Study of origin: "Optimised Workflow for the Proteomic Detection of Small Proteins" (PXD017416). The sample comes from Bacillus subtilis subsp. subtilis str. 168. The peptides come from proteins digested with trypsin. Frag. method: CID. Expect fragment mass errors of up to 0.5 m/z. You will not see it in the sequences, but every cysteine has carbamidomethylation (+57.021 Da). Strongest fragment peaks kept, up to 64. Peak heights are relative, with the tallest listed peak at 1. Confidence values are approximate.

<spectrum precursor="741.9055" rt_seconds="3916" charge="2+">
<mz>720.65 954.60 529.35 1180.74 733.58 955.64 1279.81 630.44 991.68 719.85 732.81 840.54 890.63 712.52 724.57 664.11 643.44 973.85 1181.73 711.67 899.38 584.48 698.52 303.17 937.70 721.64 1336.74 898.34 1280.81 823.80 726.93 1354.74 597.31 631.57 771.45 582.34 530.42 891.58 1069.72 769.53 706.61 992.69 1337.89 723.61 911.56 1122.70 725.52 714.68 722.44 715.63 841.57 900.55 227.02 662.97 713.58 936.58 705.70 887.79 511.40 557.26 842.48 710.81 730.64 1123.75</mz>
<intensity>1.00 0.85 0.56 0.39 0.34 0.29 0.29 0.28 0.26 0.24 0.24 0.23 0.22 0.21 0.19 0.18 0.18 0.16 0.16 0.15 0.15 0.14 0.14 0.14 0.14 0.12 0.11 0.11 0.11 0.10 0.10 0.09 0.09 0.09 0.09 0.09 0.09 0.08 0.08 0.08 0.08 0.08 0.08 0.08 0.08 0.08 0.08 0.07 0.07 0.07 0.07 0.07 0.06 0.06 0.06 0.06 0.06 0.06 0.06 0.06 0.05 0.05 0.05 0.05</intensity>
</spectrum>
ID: (+43.01)-LTRGLGAGANPEVGK
Confidence in the match: good
Other possibilities: -
Chemical formula: C62H107N21O21; Monoisotopic mass: 1481.7950 Da; Explained intensity: 47%; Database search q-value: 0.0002; Protein match: Cell division protein FtsZ (ftsZ, P17865); Organism: Bacillus subtilis; Observed mass: 1481.796 Da; Order not shown by the fragments: T2-R3, G4-L5, G6-A7, P11-E12
Assigned peaks: y3 303.17, y5 529.35, y6 643.44, y8 771.45, y12 1069.72, y14(2+) 664.11, b5 584.48, b7 712.52, b8 769.53, b9 840.54, b10 954.60, b12 1180.74, b13 1279.81, b14 1336.74, y5-18 511.40, b10-18 936.58, parent-18(2+) 732.81, y5 isotope 530.42, b7 isotope 713.58, b9 isotope 841.57, b10 isotope 955.64, b12 isotope 1181.73, b13 isotope 1280.81, b14 isotope 1337.89